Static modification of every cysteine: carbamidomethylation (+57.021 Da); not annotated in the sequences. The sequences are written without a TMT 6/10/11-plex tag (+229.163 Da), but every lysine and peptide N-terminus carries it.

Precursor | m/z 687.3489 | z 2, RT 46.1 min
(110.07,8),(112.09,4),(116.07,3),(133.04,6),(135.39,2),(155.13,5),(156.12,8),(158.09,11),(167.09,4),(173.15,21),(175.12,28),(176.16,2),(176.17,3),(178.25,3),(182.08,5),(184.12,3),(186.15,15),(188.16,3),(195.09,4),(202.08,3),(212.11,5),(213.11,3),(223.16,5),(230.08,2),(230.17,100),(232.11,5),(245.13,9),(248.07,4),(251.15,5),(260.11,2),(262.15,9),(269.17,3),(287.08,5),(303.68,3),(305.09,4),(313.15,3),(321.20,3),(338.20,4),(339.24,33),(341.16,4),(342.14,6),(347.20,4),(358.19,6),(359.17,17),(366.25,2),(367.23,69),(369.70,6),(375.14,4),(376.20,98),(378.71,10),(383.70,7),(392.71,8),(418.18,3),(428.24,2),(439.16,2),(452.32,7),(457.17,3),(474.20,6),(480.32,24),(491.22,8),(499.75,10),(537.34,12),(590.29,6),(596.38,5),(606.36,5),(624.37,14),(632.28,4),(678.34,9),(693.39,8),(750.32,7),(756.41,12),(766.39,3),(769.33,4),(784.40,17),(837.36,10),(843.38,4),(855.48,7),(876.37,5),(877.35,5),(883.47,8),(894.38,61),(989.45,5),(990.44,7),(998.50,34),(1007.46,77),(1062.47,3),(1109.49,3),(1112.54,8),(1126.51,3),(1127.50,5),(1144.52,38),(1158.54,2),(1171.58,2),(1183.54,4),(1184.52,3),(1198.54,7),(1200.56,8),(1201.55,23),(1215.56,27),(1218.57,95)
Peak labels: y(1) = 175.12; y(2) = 262.15; y(3) = 376.20; y(4) = 491.22; y(5) = 590.29; y(6) = 750.32; y(7) = 837.36; y(8) = 894.38; y(9) = 1007.46; b(1) = 367.23; b(2) = 480.32; b(3) = 537.34; b(4) = 624.37; b(5) = 784.40; b(5)++ = 392.71; b(6) = 883.47; b(7) = 998.50; b(7)++ = 499.75; b(8) = 1112.54; y(1)-NH3 = 158.09; y(2)-NH3 = 245.13; y(3)-H2O = 358.19; y(3)-NH3 = 359.17; y(4)-NH3 = 474.20; y(8)-H2O = 876.37; y(8)-NH3 = 877.35; y(9)-H2O = 989.45; y(9)-NH3 = 990.44; b(4)-H2O = 606.36; b(5)-H2O = 766.39; b(5)-H2O++ = 383.70; a(1) = 339.24; a(2) = 452.32; a(4) = 596.38; a(5) = 756.41; a(6) = 855.48; precursor-H2O++ = 678.34; int. NS = 202.08; int. DN = 230.08; int. CV-CO = 232.11; int. SC = 248.07; int. CV = 260.11; int. GSC-H2O = 287.08; int. GSC = 305.09; int. CVD = 375.14; int. LGSC = 418.18; H immonium = 110.07; R-NH3 immonium = 112.09; C(cam) immonium = 133.04; tag ion = 230.17
Interpretation: HLGSCVDNSR - firm, 99%
Molecular formula: C52[13C]4H93N18[15N]O19S; Calculated monoisotopic mass: 1372.6720 Da; Cleavages seen: 9 of 9; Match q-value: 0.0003; From protein: Carbon monoxide dehydrogenase (Dhaf_2798, B8FXA3); Specificity: one end was not made by the enzyme; Stretches of unproven order: none

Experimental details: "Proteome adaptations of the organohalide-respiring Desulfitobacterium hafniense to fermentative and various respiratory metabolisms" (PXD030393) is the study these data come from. Organism(s): Desulfitobacterium hafniense DCB-2. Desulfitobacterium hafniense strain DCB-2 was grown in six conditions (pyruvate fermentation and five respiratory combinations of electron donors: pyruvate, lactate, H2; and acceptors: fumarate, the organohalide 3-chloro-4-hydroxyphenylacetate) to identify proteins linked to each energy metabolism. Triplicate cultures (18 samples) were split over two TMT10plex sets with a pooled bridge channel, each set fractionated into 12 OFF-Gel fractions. The sample: strain: DCB-2; material: cells; extract: OFF-Gel peptide fraction; fraction: 09. Proteins were digested with trypsin. Fragmentation: HCD; instrument: Orbitrap Fusion Lumos.